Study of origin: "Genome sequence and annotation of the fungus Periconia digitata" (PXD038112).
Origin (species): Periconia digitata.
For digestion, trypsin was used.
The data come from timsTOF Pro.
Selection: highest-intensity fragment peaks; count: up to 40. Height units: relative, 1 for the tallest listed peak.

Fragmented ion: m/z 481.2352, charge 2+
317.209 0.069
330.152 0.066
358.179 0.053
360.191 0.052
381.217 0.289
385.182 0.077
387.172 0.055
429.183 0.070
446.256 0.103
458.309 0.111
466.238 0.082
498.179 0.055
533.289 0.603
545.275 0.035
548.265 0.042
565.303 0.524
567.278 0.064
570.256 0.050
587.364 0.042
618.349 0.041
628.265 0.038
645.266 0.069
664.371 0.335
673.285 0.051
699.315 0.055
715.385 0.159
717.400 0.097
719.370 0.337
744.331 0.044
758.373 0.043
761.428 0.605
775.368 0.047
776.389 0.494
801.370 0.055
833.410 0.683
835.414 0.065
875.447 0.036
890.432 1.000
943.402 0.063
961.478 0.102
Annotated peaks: 446.256 is y4, 533.289 is y5, 719.370 is y6, 360.191 is y6^2, 776.389 is y7, 833.410 is y8, 890.432 is y9, 429.183 is b5, 645.266 is b7, 744.331 is b8, 758.373 is y7-H2O
Assignment: AGGGWSEVAK
Est. probability: 99%
Mods: none
Molecular formula: C42H64N12O14
Precursor error: -11.1 ppm
Backbone bonds with an ion: 8 of 9
Protein's organism: Periconia digitata
Measured neutral mass: 960.456 Da